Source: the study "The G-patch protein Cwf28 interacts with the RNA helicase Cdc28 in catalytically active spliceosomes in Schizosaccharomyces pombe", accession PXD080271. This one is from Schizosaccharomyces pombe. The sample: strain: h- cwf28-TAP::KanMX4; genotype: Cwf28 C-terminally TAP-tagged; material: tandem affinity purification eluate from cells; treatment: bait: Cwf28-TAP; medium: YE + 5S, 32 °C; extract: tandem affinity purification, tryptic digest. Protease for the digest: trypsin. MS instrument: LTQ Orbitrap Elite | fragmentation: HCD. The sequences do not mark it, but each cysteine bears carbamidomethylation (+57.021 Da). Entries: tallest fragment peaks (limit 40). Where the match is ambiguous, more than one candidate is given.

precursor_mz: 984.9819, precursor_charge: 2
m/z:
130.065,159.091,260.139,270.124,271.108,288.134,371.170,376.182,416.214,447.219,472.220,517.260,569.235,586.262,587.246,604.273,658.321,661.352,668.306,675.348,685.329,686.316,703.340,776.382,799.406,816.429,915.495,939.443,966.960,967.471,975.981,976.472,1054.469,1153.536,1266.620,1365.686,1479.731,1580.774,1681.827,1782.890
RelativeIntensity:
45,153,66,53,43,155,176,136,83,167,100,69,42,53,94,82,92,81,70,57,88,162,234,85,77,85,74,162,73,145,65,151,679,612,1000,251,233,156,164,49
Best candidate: WTTTNVLVDYDTLAGGDK
Estimated confidence: 99%
Modifications: none; Formula: C87H133N21O31; Matched intensity: 90%; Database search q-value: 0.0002; Protein's organism: Schizosaccharomyces pombe; Observed mass: 1967.949 Da; Order not shown by the fragments: T12-L13, G15-K18
Peak labels: 159.091 [imm(W)]; 260.139 [a2]; 270.124 [b2-H2O]; 288.134 [b2]; 371.170 [b3-H2O]; 376.182 [y4]; 416.214 [internal TTNV]; 447.219 [y5]; 472.220 [b4-H2O]; 586.262 [b5-H2O]; 587.246 [b5-NH3]; 604.273 [b5]; 661.352 [y7]; 675.348 [a6]; 685.329 [b6-H2O]; 686.316 [b6-NH3]; 703.340 [b6]; 776.382 [y8]; 816.429 [b7]; 915.495 [b8]; 939.443 [y9]; 975.981 [p-H2O^2+]; 976.472 [p-NH3^2+]; 1054.469 [y10]; 1153.536 [y11]; 1266.620 [y12]; 1365.686 [y13]; 1479.731 [y14]; 1580.774 [y15]; 1681.827 [y16]; 1782.890 [y17]